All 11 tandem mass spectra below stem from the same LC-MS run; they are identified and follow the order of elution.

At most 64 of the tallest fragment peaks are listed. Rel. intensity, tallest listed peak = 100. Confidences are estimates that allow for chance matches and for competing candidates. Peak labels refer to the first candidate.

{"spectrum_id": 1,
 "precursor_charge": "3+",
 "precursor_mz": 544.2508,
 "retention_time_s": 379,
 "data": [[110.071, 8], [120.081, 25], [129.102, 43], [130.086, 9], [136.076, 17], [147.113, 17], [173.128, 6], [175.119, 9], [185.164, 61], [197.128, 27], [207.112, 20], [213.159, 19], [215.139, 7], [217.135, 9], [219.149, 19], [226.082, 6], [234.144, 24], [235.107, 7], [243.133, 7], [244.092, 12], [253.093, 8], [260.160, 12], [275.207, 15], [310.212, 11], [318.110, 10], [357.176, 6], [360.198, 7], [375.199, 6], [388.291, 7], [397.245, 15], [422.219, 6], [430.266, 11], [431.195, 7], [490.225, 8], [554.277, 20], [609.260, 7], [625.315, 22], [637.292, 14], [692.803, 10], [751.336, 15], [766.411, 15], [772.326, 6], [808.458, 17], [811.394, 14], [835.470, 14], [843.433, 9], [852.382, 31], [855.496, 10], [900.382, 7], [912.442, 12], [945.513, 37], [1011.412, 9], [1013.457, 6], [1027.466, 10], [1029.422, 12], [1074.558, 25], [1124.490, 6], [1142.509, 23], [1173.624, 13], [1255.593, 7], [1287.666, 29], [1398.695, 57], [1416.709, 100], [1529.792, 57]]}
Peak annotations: 175.119 = y1+ +R; 360.198 = y3+ +GQ; 554.277 = y5+ +GH; 625.315 = y6+ +A; 811.394 = y7+ +W; 912.442 = y8+ +T; 1027.466 = y9+ +D; 692.803 = y12++ +DNQ; 219.149 = a2+; 110.071 = Imm-H; 120.081 = Imm-F
What it could be: {"VFDNQDTWAGHGQR": "90%"}

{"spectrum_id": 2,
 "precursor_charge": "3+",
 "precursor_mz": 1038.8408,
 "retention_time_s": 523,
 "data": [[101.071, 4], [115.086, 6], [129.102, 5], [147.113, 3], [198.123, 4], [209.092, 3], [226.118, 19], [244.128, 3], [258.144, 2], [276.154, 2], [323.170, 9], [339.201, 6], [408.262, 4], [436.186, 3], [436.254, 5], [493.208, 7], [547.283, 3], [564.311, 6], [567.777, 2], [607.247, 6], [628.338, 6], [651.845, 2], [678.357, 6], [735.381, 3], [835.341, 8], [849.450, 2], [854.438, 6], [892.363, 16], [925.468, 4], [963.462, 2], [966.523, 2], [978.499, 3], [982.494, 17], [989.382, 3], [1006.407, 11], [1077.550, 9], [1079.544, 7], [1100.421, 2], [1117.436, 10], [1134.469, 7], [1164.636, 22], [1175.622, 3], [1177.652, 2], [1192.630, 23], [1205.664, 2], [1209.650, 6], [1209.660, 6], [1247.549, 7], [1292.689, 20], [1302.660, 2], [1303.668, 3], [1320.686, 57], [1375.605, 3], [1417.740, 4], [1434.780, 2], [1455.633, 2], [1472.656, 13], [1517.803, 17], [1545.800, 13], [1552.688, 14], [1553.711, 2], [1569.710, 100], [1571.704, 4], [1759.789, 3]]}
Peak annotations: 147.113 = y1+ +K; 276.154 = y2+ +E; 436.186 = y3+ +C(cam); 493.208 = y4+ +G; 607.247 = y5+ +N; 835.341 = y7+ +PM; 892.363 = y8+ +G; 1006.407 = y9+ +N; 1134.469 = y10+ +Q; 1247.549 = y11+ +I; 1375.605 = y12+ +Q; 1472.656 = y13+ +P; 1569.710 = y14+ +P; 244.128 = b2+ +DK; 628.338 = b5+ +VER; 854.438 = b7+ +PE; 925.468 = b8+ +A; 982.494 = b9+ +G; 1079.544 = b10+ +P; 1192.630 = b11+ +L; 1320.686 = b12+ +Q; 1417.740 = b13+ +P; 1545.800 = b14+ +Q; 129.102 = y1-H2O+; 258.144 = y2-H2O+; 989.382 = y9-NH3+; 1117.436 = y10-NH3+; 1455.633 = y13-NH3+; 1552.688 = y14-NH3+; 226.118 = b2-H2O+; 1303.668 = b12-NH3+; 651.845 = b12-H2O++; 1164.636 = a11+; 1292.689 = a12+; 1517.803 = a14+; 323.170 = int. PQP; 339.201 = int. PLQ; 436.254 = int. PLQP; 564.311 = int. PLQPQ; 678.357 = int. PPQIQN; 101.071 = Imm-Q
What it could be: {"DKVERPEAGPLQPQPPQIQNGPMNGC(cam)EK": "99%"}

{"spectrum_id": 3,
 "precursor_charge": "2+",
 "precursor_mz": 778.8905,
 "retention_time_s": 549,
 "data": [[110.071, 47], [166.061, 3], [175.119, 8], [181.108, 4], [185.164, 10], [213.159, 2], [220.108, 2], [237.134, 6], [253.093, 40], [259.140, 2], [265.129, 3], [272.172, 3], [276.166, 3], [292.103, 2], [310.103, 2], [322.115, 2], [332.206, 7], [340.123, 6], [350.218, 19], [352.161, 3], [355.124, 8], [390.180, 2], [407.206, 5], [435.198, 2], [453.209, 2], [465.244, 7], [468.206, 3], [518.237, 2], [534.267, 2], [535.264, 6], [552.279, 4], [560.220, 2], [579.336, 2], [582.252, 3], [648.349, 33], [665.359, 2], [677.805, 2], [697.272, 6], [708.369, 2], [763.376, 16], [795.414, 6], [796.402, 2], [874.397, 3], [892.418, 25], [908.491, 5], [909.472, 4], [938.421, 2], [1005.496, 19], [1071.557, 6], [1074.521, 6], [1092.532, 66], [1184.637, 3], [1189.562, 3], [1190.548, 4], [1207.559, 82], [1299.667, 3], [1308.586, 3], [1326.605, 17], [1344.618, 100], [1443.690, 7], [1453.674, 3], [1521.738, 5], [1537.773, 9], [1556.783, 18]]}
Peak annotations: 175.119 = y1+ +R; 276.166 = y2+ +T; 407.206 = y3+ +M; 535.264 = y4+ +Q; 648.349 = y5+ +L; 763.376 = y6+ +D; 892.418 = y7+ +E; 1005.496 = y8+ +L; 1092.532 = y9+ +S; 1207.559 = y10+ +D; 1344.618 = y11+ +H; 1443.690 = y12+ +V; 213.159 = b2+ +LV; 350.218 = b3+ +H; 465.244 = b4+ +D; 552.279 = b5+ +S; 665.359 = b6+ +L; 259.140 = y2-NH3+; 390.180 = y3-NH3+; 518.237 = y4-NH3+; 1074.521 = y9-H2O+; 1326.605 = y11-H2O+; 332.206 = b3-H2O+; 534.267 = b5-H2O+; 185.164 = a2+; 237.134 = int. VH; 253.093 = int. HD; 322.115 = int. HDS-H2O; 340.123 = int. HDS; 352.161 = int. VHD; 453.209 = int. HDSL; 110.071 = Imm-H
What it could be: {"LVHDSLEDLQMTR": "99%"}

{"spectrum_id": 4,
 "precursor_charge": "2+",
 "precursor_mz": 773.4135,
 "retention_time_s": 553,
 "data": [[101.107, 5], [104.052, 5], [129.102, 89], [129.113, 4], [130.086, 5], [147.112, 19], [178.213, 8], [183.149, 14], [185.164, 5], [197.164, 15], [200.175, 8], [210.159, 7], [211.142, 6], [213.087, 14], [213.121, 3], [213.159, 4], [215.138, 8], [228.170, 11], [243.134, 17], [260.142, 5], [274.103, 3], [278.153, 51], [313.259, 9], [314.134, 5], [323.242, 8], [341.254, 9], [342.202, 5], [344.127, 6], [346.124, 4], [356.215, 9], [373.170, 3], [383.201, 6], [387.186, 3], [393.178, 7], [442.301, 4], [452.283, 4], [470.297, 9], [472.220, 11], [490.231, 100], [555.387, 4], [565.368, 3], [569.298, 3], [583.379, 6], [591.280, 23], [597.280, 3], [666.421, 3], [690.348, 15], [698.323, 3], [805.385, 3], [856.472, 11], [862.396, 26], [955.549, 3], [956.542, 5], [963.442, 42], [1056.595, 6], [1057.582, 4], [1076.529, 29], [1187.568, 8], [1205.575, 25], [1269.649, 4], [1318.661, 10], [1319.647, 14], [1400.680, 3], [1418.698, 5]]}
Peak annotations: 147.112 = y1+ +K; 278.153 = y2+ +M; 393.178 = y3+ +D; 490.231 = y4+ +P; 591.280 = y5+ +T; 690.348 = y6+ +V; 805.385 = y7+ +D; 862.396 = y8+ +G; 963.442 = y9+ +T; 1076.529 = y10+ +L; 1205.575 = y11+ +E; 1318.661 = y12+ +I; 228.170 = b2+ +KV; 341.254 = b3+ +I; 470.297 = b4+ +E; 583.379 = b5+ +L; 856.472 = b8+ +TGD; 955.549 = b9+ +V; 1056.595 = b10+ +T; 129.102 = y1-H2O+; 130.086 = y1-NH3+; 260.142 = y2-H2O+; 472.220 = y4-H2O+; 1187.568 = y11-H2O+; 1400.680 = y13-NH3+; 210.159 = b2-H2O+; 211.142 = b2-NH3+; 323.242 = b3-H2O+; 452.283 = b4-H2O+; 565.368 = b5-H2O+; 666.421 = b6-H2O+; 101.107 = a1+; 200.175 = a2+; 313.259 = a3+; 442.301 = a4+; 555.387 = a5+; 185.164 = int. VI-CO; 213.087 = int. PD; 213.159 = int. VI; 215.138 = int. LT; 243.134 = int. IE; 274.103 = int. TGD; 314.134 = int. TPD; 342.202 = int. VIE; 344.127 = int. PDM; 356.215 = int. IEL; 373.170 = int. TGDV; 387.186 = int. LTGD; 104.052 = Imm-M
What it could be: {"KVIELTGDVTPDMK": "99%"}

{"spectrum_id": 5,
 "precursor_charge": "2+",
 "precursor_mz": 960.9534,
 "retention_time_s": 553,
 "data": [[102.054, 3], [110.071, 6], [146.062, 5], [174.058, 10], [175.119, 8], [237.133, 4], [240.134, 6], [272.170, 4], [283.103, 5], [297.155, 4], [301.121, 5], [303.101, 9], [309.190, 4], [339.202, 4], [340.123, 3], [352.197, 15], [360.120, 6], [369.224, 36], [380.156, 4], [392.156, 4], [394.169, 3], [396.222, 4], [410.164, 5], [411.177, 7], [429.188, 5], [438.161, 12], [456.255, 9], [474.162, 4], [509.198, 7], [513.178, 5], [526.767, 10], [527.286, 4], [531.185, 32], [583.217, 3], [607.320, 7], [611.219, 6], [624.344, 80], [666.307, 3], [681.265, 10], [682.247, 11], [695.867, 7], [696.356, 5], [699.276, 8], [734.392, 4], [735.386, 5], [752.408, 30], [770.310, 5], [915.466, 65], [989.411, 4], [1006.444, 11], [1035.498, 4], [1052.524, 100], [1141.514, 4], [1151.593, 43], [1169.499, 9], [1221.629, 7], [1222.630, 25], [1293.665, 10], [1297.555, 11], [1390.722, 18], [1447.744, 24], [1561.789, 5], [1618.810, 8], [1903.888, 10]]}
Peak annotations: 175.119 = y1+ +R; 272.170 = y2+ +P; 369.224 = y3+ +P; 456.255 = y4+ +S; 527.286 = y5+ +A; 624.344 = y6+ +P; 752.408 = y7+ +Q; 915.466 = y8+ +Y; 1052.524 = y9+ +H; 526.767 = y9++; 1151.593 = y10+ +V; 1222.630 = y11+ +A; 1293.665 = y12+ +A; 1390.722 = y13+ +P; 695.867 = y13++; 1447.744 = y14+ +G; 1561.789 = y15+ +N; 1618.810 = y16+ +G; 174.058 = b1+ +(ac)-M; 303.101 = b2+ +E; 360.120 = b3+ +G; 474.162 = b4+ +N; 531.185 = b5+ +G; 699.276 = b7+ +PA; 770.310 = b8+ +A; 1006.444 = b10+ +VH; 1169.499 = b11+ +Y; 1297.555 = b12+ +Q; 352.197 = y3-NH3+; 607.320 = y6-NH3+; 734.392 = y7-H2O+; 735.386 = y7-NH3+; 1035.498 = y9-NH3+; 513.178 = b5-H2O+; 611.219 = b6-NH3+; 681.265 = b7-H2O+; 682.247 = b7-NH3+; 989.411 = b10-NH3+; 146.062 = a1+; 1141.514 = a11+; 237.133 = int. VH; 240.134 = int. PAA; 297.155 = int. QPA; 339.202 = int. PAAV; 429.188 = int. HYQ; 102.054 = Imm-E; 110.071 = Imm-H
What it could be: {"(ac)-MEGNGPAAVHYQPASPPR": "99%"}

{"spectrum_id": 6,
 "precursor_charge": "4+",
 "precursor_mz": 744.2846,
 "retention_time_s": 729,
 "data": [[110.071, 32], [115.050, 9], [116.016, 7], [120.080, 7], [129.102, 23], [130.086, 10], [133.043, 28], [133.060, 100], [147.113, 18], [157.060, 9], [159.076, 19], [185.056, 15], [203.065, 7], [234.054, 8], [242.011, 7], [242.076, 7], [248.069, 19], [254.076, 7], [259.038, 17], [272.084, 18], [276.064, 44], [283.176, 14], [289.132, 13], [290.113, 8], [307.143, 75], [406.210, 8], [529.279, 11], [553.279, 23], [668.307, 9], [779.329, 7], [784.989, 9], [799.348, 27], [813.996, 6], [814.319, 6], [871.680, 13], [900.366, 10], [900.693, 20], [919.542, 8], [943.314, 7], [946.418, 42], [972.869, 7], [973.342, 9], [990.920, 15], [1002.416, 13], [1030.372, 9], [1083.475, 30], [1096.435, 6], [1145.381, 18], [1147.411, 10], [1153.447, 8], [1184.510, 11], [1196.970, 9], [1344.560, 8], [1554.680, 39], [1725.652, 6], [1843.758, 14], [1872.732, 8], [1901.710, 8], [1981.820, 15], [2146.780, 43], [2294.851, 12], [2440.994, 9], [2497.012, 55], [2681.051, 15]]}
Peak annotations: 147.113 = y1+ +K; 307.143 = y2+ +C(cam); 406.210 = y3+ +V; 553.279 = y4+ +F; 668.307 = y5+ +D; 799.348 = y6+ +M; 946.418 = y7+ +F; 1083.475 = y8+ +H; 1184.510 = y9+ +T; 1344.560 = y10+ +C(cam); 1554.680 = y12+ +PL; 1843.758 = y14+ +C(cam)E; 990.920 = y15++ +H; 784.989 = y18+++ +DEQ; 813.996 = y19+++ +S; 2497.012 = y20+ +G; 900.366 = y22+++ +SD; 276.064 = b2+ +DC(cam); 129.102 = y1-H2O+; 130.086 = y1-NH3+; 289.132 = y2-H2O+; 290.113 = y2-NH3+; 2681.051 = y22-H2O+; 1145.381 = b19-NH3++; 248.069 = a2+; 185.056 = int. SD-H2O; 203.065 = int. SD; 110.071 = Imm-H; 120.080 = Imm-F; 133.043 = Imm-C(cam); 900.693 = y22+++ M+1
What it could be: {"DC(cam)SDGSDEQHC(cam)EPLC(cam)THFMDFVC(cam)K": "99%"}

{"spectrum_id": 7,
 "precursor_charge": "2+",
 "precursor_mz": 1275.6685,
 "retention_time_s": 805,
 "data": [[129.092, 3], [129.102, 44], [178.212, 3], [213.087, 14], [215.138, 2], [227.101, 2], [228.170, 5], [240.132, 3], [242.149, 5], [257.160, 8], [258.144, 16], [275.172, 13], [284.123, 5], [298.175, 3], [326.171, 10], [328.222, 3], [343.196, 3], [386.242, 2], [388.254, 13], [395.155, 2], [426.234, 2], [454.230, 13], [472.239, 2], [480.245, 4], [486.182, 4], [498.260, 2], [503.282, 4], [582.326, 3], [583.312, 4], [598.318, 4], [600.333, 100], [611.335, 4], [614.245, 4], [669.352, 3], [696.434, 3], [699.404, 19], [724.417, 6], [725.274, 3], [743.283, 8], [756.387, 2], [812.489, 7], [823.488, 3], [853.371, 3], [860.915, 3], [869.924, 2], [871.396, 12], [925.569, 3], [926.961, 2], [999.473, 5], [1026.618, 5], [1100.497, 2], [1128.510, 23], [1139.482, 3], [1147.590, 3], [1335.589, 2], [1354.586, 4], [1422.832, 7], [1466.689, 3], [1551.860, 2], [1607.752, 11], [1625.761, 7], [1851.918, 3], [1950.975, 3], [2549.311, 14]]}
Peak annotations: 275.172 = y2+ +QK; 388.254 = y3+ +I; 503.282 = y4+ +D; 600.333 = y5+ +P; 699.404 = y6+ +V; 812.489 = y7+ +L; 925.569 = y8+ +L; 1026.618 = y9+ +T; 1422.832 = y13+; 1551.860 = y14+ +E; 258.144 = b3+ +TGV; 386.242 = b4+ +K; 598.318 = b6+ +PD; 669.352 = b7+ +A; 756.387 = b8+ +S; 999.473 = b10+ +DQ; 1128.510 = b11+ +E; 1625.761 = b16+; 869.924 = b17++ +L; 1851.918 = b18+ +L; 1950.975 = b19+ +V; 129.102 = y1-H2O+; 257.160 = y2-H2O+; 582.326 = y5-H2O+; 583.312 = y5-NH3+; 240.132 = b3-H2O+; 1607.752 = b16-H2O+; 860.915 = b17-H2O++; 213.087 = int. PD; 215.138 = int. LT; 227.101 = int. EP; 228.170 = int. VK; 242.149 = int. IQ; 284.123 = int. PDA; 326.171 = int. PDI; 328.222 = int. LTL; 454.230 = int. PDIQ; 486.182 = int. PDASD; 611.335 = int. PEGLTL
What it could be: {"TGVKPDASDQEPEGLTLLVPDIQK": "99%"}

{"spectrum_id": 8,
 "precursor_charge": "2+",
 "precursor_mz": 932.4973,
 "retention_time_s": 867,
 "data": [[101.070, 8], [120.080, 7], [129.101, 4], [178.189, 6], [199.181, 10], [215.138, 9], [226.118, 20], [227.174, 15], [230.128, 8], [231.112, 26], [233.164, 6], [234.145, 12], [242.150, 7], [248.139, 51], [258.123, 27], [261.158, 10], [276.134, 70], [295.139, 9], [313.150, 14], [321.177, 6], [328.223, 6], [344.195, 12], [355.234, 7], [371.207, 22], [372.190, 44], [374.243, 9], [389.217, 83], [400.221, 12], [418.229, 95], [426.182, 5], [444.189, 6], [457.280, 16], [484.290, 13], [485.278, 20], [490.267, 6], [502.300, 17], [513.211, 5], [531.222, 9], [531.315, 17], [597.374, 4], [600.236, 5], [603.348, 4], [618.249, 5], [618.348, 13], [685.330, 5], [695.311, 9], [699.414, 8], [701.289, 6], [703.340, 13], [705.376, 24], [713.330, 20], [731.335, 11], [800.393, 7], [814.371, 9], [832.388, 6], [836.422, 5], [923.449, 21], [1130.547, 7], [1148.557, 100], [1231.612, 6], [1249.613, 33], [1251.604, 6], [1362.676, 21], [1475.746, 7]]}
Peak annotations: 234.145 = y2+ +SK; 321.177 = y3+ +S; 418.229 = y4+ +P; 531.315 = y5+ +L; 618.348 = y6+ +S; 705.376 = y7+ +S; 836.422 = y8+ +M; 923.449 = y9+ +S; 1148.557 = y11+ +PQ; 1249.613 = y12+ +T; 1362.676 = y13+ +L; 276.134 = b2+ +QF; 389.217 = b3+ +I; 502.300 = b4+ +L; 129.101 = y1-H2O+; 400.221 = y4-H2O+; 1130.547 = y11-H2O+; 1231.612 = y12-H2O+; 258.123 = b2-H2O+; 371.207 = b3-H2O+; 372.190 = b3-NH3+; 484.290 = b4-H2O+; 485.278 = b4-NH3+; 597.374 = b5-H2O+; 699.414 = b6-NH3+; 101.070 = a1+; 248.139 = a2+; 199.181 = int. IL-CO; 215.138 = int. LT; 226.118 = int. PQ; 227.174 = int. IL; 233.164 = int. FI-CO; 261.158 = int. FI; 295.139 = int. PQS-H2O; 313.150 = int. PQS; 328.223 = int. LLT; 374.243 = int. FIL; 444.189 = int. PQSM; 531.222 = int. PQSMS; 120.080 = Imm-F
What it could be: {"QFILLTPQSMSSLPSSK": "99%"}

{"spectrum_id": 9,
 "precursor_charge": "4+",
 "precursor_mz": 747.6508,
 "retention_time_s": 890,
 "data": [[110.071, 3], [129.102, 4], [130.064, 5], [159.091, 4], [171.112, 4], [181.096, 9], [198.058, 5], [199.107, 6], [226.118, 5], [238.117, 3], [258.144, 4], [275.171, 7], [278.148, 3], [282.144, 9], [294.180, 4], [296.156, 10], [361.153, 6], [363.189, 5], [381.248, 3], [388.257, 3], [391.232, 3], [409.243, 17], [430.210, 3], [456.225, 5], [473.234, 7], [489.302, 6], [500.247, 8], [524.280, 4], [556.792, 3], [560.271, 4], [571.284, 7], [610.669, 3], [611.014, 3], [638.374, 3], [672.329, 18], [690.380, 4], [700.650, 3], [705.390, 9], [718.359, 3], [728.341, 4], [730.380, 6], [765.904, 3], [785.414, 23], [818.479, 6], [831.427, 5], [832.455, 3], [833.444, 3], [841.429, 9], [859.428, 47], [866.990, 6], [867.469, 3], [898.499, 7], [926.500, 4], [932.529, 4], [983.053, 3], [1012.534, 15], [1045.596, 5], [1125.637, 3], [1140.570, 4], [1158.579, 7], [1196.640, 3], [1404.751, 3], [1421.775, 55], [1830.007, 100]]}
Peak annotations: 363.189 = y3+ +SEK; 500.247 = y4+ +H; 571.284 = y5+ +A; 672.329 = y6+ +T; 785.414 = y7+ +I; 898.499 = y8+ +I; 1012.534 = y9+ +N; 1125.637 = y10+ +L; 1421.775 = y13+ +PQA; 866.990 = y16++ +PTI; 1830.007 = y17+ +P; 610.669 = y17+++; 473.234 = b5+; 560.271 = b6+ +S; 859.428 = b8+ +WL; 1158.579 = b11+ +PTT; 129.102 = y1-H2O+; 258.144 = y2-H2O+; 1404.751 = y13-NH3+; 199.107 = b2-NH3+; 728.341 = b7-H2O+; 841.429 = b8-H2O+; 1140.570 = b11-H2O+; 718.359 = b14-H2O++; 226.118 = int. PQ; 409.243 = int. PPTI; 524.280 = int. PQALN; 110.071 = Imm-H; 159.091 = Imm-W
What it could be: {"KSGAESWLPTTPPTIPQALNIITAHSEK": "99%"}

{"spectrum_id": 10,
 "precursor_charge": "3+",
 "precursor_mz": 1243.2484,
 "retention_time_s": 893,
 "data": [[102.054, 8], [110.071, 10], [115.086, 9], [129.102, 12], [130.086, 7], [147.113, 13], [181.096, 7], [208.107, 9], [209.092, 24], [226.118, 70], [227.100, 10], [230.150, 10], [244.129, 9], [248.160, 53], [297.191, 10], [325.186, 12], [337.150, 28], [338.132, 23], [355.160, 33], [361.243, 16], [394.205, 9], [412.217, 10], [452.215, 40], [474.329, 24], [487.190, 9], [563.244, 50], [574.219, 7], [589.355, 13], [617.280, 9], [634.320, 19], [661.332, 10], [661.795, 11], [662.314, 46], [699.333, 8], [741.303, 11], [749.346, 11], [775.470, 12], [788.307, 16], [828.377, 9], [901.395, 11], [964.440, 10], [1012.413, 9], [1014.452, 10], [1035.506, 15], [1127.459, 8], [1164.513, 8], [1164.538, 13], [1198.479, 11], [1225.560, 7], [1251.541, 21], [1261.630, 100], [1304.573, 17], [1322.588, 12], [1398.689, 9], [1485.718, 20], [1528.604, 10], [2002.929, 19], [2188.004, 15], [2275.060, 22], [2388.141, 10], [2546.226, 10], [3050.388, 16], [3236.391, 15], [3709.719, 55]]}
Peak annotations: 147.113 = y1+ +K; 248.160 = y2+ +T; 361.243 = y3+ +I; 474.329 = y4+ +L; 589.355 = y5+ +D; 1261.630 = y11+; 1398.689 = y12+ +H; 1485.718 = y13+ +S; 2188.004 = y20+; 2275.060 = y21+ +S; 2388.141 = y22+ +L; 2546.226 = y24+ +SA; 226.118 = b2+ +QP; 355.160 = b3+ +E; 452.215 = b4+ +P; 129.102 = y1-H2O+; 130.086 = y1-NH3+; 230.150 = y2-H2O+; 208.107 = b2-H2O+; 209.092 = b2-NH3+; 337.150 = b3-H2O+; 338.132 = b3-NH3+; 563.244 = b5-NH3+; 661.332 = b6-H2O+; 662.314 = b6-NH3+; 749.346 = b7-NH3+; 964.440 = b9-H2O+; 1164.513 = b11-H2O+; 1251.541 = b12-H2O+; 1322.588 = b13-H2O+; 3236.391 = b31-H2O+; 227.100 = int. PE; 244.129 = int. SVG; 325.186 = int. PQV; 412.217 = int. PQVS; 574.219 = int. PEMES; 102.054 = Imm-E; 110.071 = Imm-H
What it could be: {"QPEPQVSSEAESALSSVGC(cam)IADSHPEMESVDLITK": "90%"}

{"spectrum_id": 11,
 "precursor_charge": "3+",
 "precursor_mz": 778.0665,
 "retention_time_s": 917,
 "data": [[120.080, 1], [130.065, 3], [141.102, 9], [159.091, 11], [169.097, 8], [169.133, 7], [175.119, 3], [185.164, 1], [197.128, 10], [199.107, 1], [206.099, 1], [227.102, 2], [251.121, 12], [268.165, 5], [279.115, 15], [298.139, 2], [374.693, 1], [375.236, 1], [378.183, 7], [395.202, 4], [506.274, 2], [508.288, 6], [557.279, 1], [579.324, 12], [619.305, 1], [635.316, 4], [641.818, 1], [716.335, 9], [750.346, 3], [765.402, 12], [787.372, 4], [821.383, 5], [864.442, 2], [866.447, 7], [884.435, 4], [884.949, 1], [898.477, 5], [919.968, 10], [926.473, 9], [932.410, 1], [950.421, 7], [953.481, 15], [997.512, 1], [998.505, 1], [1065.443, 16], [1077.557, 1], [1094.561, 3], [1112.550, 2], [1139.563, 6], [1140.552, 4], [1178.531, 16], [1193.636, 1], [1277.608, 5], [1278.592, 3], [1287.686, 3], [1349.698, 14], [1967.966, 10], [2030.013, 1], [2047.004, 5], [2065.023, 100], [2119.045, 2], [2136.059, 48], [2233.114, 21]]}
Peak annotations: 175.119 = y1+ +R; 395.202 = y3+ +YG; 508.288 = y4+ +L; 579.324 = y5+ +A; 765.402 = y6+ +W; 866.447 = y7+ +T; 953.481 = y8+ +S; 1139.563 = y9+ +W; 1349.698 = y11+ +PI; 919.968 = y15++; 1967.966 = y16+ +E; 2065.023 = y17+ +P; 2136.059 = y18+ +A; 2233.114 = y19+ +P; 197.128 = b2+ +VP; 268.165 = b3+ +A; 1193.636 = b11+; 374.693 = y6-NH3++; 2047.004 = y17-H2O+; 2119.045 = y18-NH3+; 169.133 = a2+; 141.102 = int. PA-CO; 169.097 = int. PA; 199.107 = int. PE-CO; 227.102 = int. PE; 298.139 = int. APE; 716.335 = int. PEAFRD; 120.080 = Imm-F; 159.091 = Imm-W
What it could be: {"VPAPEAFRDPIWSTWALYGR": "99%"}

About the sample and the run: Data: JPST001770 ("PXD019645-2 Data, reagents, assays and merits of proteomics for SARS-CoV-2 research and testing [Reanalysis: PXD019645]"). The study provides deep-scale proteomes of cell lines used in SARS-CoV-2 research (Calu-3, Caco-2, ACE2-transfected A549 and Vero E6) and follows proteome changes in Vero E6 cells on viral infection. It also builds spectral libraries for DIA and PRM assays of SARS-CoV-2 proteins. Peptides were generated by digestion with trypsin. Instrument used: Orbitrap Fusion Lumos.